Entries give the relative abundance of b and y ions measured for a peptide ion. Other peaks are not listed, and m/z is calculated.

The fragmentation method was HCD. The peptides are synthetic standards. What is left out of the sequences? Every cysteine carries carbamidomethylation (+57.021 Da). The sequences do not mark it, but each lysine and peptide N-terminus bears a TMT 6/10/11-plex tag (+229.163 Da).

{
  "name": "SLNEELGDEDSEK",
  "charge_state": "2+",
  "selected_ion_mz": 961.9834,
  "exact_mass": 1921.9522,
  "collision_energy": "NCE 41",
  "mass_to_charge": [317.202, 592.350, 802.414, 376.276, 673.372, 544.329, 430.286, 836.420, 1008.468, 1087.547, 505.318, 707.377, 915.498, 1121.552, 972.520, 1331.616, 951.447, 1216.589, 1250.595, 1379.638, 1493.680],
  "rel": [999, 719, 689, 609, 549, 539, 340, 200, 200, 200, 160, 140, 140, 100, 70, 70, 60, 30, 30, 30, 20],
  "assignment": ["b1", "y3", "b5", "y1", "b4", "b3", "b2", "y5", "y7", "b8", "y2", "y4", "b6", "y8", "b7", "b10", "y6", "b9", "y9", "y10", "y11"]
}

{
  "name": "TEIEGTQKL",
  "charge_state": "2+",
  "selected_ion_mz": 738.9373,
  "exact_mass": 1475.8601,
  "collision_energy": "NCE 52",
  "mass_to_charge": [460.260, 331.218, 573.345, 702.387, 489.360, 759.409, 617.418, 775.488, 860.456, 904.530],
  "rel": [999, 539, 170, 130, 120, 80, 40, 20, 20, 10],
  "assignment": ["b2", "b1", "b3", "b4", "y2", "b5", "y3", "y5", "b6", "y6"]
}

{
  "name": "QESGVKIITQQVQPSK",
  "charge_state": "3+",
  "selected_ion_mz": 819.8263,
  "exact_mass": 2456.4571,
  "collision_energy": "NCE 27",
  "mass_to_charge": [560.361, 835.996, 885.530, 949.559, 657.413, 688.419, 600.871, 771.966, 787.488, 707.937, 376.276, 544.329],
  "rel": [999, 599, 599, 599, 500, 400, 300, 300, 300, 200, 100, 100],
  "assignment": ["y3", "b11++", "b12++", "b13++", "b8++", "y4", "b7++", "b10++", "y5", "b9++", "y1", "b6++"]
}

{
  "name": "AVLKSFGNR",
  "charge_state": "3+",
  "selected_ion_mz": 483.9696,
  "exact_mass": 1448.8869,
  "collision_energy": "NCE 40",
  "mass_to_charge": [175.119, 301.207, 479.328, 400.276, 435.812, 513.360, 581.373, 575.351, 580.284, 552.863, 525.817, 493.252, 346.183, 469.274, 1050.626, 289.162, 937.542],
  "rel": [999, 889, 879, 759, 679, 589, 410, 370, 350, 320, 260, 200, 150, 120, 60, 50, 50],
  "assignment": ["y1", "b1", "b5++", "b2", "b4++", "b3", "b7++", "y8++", "y5", "b6++", "y7++", "y4", "y3", "y6++", "y7", "y2", "y6"]
}

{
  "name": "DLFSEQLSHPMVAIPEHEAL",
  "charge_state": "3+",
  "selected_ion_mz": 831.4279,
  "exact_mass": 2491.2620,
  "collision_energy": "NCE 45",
  "mass_to_charge": [345.197, 605.350, 458.281, 949.483, 821.424, 692.382, 1149.599, 1062.567, 235.124, 643.833, 757.879, 469.241, 132.102, 807.413, 842.932, 695.336, 1286.658, 203.139, 808.420, 899.474, 598.283, 879.457],
  "rel": [999, 799, 759, 699, 589, 529, 340, 280, 230, 230, 180, 140, 130, 100, 100, 70, 40, 30, 30, 20, 10, 10],
  "assignment": ["b1", "b3", "b2", "b6", "b5", "b4", "b8", "b7", "y4++", "b9++", "b11++", "y4", "y1", "b12++", "b13++", "y6", "b9", "y2", "y7", "b14++", "y5", "y8"]
}

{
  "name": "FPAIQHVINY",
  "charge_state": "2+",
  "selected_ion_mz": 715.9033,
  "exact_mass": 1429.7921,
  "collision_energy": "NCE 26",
  "mass_to_charge": [511.803, 462.269, 568.345, 625.366, 786.471, 923.530, 1022.598, 658.413, 377.239, 645.336, 1054.568, 296.124, 409.208, 545.328, 1135.682, 508.277, 773.394],
  "rel": [999, 749, 589, 410, 310, 100, 90, 70, 60, 50, 50, 40, 30, 30, 20, 10, 10],
  "assignment": ["b7++", "b6++", "b8++", "b9++", "b5", "b6", "b7", "b4", "b1", "y5", "y9", "y2", "y3", "b3", "b8", "y4", "y6"]
}

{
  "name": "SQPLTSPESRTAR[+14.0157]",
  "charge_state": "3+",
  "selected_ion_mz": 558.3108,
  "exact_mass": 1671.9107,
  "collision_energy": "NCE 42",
  "mass_to_charge": [445.261, 302.680, 614.836, 189.135, 317.202, 655.398, 361.219, 415.728, 756.445, 843.477, 542.314, 830.448, 459.244, 509.767, 260.172, 566.309, 604.353, 656.857, 678.865, 707.380, 917.480, 1069.573, 1228.664, 259.164, 742.899, 1018.528],
  "rel": [999, 470, 350, 300, 190, 160, 100, 100, 100, 80, 60, 60, 50, 50, 40, 30, 30, 30, 30, 30, 30, 30, 30, 20, 20, 20],
  "assignment": ["b2", "y5++", "y11++", "y1", "b1", "b4", "y3", "y7++", "b5", "b6", "b3", "y7", "y8++", "y9++", "y2", "y10++", "y5", "b10++", "y12++", "b11++", "y8", "b8", "y11", "y4++", "b12++", "y9"]
}

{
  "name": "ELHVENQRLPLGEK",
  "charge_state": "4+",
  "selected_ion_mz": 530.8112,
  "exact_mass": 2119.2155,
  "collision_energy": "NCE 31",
  "mass_to_charge": [706.907, 305.182, 609.356, 642.385, 756.441, 472.297, 562.340, 376.276, 354.716, 359.213, 419.237, 708.424, 482.607, 520.302, 772.477, 450.256, 505.318, 585.364, 412.561, 674.880, 386.742, 476.258, 521.335, 550.316, 588.011, 618.338, 723.407, 885.561, 504.630, 837.467, 281.674],
  "rel": [999, 870, 529, 529, 505, 470, 470, 235, 212, 200, 188, 165, 153, 153, 141, 129, 129, 106, 94, 94, 71, 59, 59, 47, 47, 35, 35, 35, 24, 24, 12],
  "assignment": ["y10++", "b3++", "b3", "y9++", "y11++", "b2", "y3", "y1", "b4++", "b1", "b5++", "b4", "b10+++", "b11+++", "y5", "b9+++", "y2", "y8++", "b8+++", "b9++", "y5++", "b6++", "y7++", "y12+++", "y13+++", "b8++", "b10++", "y6", "y11+++", "b5", "y3++"]
}

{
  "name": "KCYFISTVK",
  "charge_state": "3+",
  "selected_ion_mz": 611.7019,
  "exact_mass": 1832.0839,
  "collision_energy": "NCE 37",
  "mass_to_charge": [529.299, 663.424, 455.765, 376.276, 585.841, 776.508, 576.392, 475.344, 629.357, 374.233, 679.881, 923.576, 1057.590, 294.218, 587.428, 910.522, 1246.670, 729.415, 1170.675, 1086.640, 1257.707, 747.459, 1358.754, 1457.823],
  "rel": [999, 949, 659, 549, 410, 350, 330, 290, 280, 250, 170, 170, 150, 90, 80, 80, 80, 70, 70, 60, 50, 40, 30, 20],
  "assignment": ["b4++", "y4", "b3++", "y1", "b5++", "y5", "y3", "y2", "b6++", "b2++", "b7++", "y6", "b4", "b1++", "b1", "b3", "y8", "b8++", "b5", "y7", "b6", "b2", "b7", "b8"]
}

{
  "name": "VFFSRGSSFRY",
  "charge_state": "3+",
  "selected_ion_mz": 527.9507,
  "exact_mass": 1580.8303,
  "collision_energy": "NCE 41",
  "mass_to_charge": [476.307, 329.239, 716.336, 623.375, 549.301, 622.835, 710.407, 572.283, 659.315, 627.307, 182.081, 485.251, 433.758, 505.785, 1106.538, 338.182, 462.269, 553.773, 436.722, 480.238, 1097.594],
  "rel": [999, 619, 500, 380, 280, 230, 140, 130, 120, 100, 90, 90, 70, 60, 40, 30, 30, 30, 20, 20, 20],
  "assignment": ["b2", "b1", "y6", "b3", "b8++", "b9++", "b4", "y4", "y5", "y10++", "y1", "y3", "b5++", "b7++", "y9", "y2", "b6++", "y9++", "y7++", "y8++", "b8"]
}

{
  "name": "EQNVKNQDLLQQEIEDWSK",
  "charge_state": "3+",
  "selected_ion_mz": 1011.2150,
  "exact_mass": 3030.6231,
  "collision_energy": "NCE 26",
  "mass_to_charge": [1006.541, 707.888, 649.387, 764.414, 885.002, 820.972, 1013.552, 463.308, 893.457, 1192.129, 376.276, 1135.583, 949.031, 1070.094, 1134.615, 359.213, 529.324, 586.345, 700.383, 1263.642],
  "rel": [999, 874, 562, 437, 437, 375, 375, 312, 312, 312, 250, 250, 187, 125, 125, 62, 62, 62, 62, 62],
  "assignment": ["y6", "b8++", "y3", "y4", "b11++", "b10++", "b13++", "y2", "y5", "b16++", "y1", "y7", "b12++", "b14++", "b15++", "b1", "b5++", "b6++", "b4", "y8"]
}

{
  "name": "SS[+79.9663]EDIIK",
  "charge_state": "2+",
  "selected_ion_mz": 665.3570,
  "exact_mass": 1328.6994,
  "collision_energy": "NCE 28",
  "mass_to_charge": [376.276, 602.444, 728.270, 846.513, 489.360, 717.471, 317.202, 484.201, 954.438, 841.354, 613.243, 1013.512],
  "rel": [999, 989, 509, 500, 480, 340, 330, 240, 200, 190, 130, 40],
  "assignment": ["y1", "y3", "b4", "y5", "y2", "y4", "b1", "b2", "b6", "b5", "b3", "y6"]
}